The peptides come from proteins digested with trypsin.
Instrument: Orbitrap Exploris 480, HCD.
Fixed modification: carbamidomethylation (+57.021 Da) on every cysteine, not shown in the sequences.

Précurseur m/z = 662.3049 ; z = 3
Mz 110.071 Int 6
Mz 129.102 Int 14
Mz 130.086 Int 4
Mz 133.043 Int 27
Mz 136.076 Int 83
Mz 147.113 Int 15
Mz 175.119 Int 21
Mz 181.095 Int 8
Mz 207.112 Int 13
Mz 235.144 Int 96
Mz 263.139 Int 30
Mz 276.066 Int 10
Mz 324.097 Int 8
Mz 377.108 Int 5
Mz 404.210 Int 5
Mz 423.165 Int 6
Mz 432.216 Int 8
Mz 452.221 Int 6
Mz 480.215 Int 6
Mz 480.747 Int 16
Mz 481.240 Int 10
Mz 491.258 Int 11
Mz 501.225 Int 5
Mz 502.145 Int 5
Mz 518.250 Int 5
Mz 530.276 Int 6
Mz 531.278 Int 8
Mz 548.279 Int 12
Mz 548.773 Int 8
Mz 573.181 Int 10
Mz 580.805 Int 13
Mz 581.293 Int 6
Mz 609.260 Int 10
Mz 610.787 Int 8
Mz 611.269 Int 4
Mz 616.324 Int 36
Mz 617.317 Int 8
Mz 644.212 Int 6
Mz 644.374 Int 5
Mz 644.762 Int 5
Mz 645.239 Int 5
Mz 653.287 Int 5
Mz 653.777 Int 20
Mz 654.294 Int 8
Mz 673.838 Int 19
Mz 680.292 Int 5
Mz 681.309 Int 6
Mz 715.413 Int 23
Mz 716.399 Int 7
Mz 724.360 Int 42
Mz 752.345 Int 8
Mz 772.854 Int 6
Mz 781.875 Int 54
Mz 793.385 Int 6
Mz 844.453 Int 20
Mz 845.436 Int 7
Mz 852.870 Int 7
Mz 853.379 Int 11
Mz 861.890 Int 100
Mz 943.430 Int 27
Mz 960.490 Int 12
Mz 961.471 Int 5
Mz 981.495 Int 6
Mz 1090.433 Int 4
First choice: VYCDTDATVPSGTETGRR
Confidence: firm, 99%
Modifications: only the fixed ones
Formula: C80H129N25O32S
Calculated monoisotopic mass: 1983.8956 Da
Error: -1.4 ppm
Intensity explained: 63%
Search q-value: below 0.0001
Neutral mass: 1983.893 Da
Residues whose order the peaks leave open: S11-R17
What each peak is: immonium C(cam) = 133.043, immonium Y = 136.076, y1 = 175.119, a2 = 235.144, b2 = 263.139, internal CD = 276.066, b3 = 423.165, y8^2 = 432.216, y9^2 = 480.747, y10^2 = 530.276, y11^2 = 580.805, y12^2 = 616.324, y13^2 = 673.838, y14^2 = 724.360, y15^2 = 781.875, y16-NH3^2 = 853.379, y16^2 = 861.890, y17^2 = 943.430, y9 = 960.490
Another precursor seems to contribute: LDNHEALVAADR, 2+, precursor 662.34. Ions: b5 = 609.260, y6 = 644.374, y7 = 715.413, b7 = 793.385, y8 = 844.453